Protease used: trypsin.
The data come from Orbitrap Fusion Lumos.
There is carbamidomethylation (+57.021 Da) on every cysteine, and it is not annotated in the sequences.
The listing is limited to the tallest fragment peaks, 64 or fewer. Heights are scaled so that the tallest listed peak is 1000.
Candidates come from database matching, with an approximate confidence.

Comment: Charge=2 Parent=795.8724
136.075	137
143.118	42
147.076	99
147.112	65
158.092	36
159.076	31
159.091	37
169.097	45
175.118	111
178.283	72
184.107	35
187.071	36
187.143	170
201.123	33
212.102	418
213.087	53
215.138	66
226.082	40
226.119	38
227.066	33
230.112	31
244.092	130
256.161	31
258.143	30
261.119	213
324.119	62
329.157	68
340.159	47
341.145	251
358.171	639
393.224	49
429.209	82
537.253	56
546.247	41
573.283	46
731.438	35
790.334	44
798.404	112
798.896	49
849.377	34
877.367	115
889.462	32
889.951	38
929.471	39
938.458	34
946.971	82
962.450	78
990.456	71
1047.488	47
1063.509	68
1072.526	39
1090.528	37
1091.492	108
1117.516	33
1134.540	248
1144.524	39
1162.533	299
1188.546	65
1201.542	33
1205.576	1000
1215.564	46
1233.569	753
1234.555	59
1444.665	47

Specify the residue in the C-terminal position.
That is glutamine (Q).

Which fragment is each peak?
147.076 is y(1) +Q | 261.119 is y(2) +N | 358.171 is y(3) +P | 429.209 is y(4) +A | 329.157 is b(3) +RGD | 573.283 is b(5) +LM | 790.334 is b(7) +GC | 877.367 is b(8) +S | 990.456 is b(9) +I | 1091.492 is b(10) +T | 546.247 is b(10) 2+ | 1162.533 is b(11) +A | 1233.569 is b(12) +A | 1444.665 is b(14) +PN | 244.092 is y(2)-NH3 | 340.159 is y(3)-H2O | 341.145 is y(3)-NH3 | 537.253 is b(10)-H2O 2+ | 1144.524 is b(11)-H2O | 1215.564 is b(12)-H2O | 962.450 is a(9) | 1134.540 is a(11) | 1205.576 is a(12) | 169.097 is internal AP | 184.107 is internal PN-CO | 187.143 is internal IT-CO | 201.123 is internal SI | 212.102 is internal PN | 215.138 is internal IT

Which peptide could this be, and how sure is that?
- RGDLMGCSITAAPNQ: almost certain, 99%

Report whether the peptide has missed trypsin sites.
The sequence shows 1: after R1.

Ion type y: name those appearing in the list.
y1, y2, y3 and y4.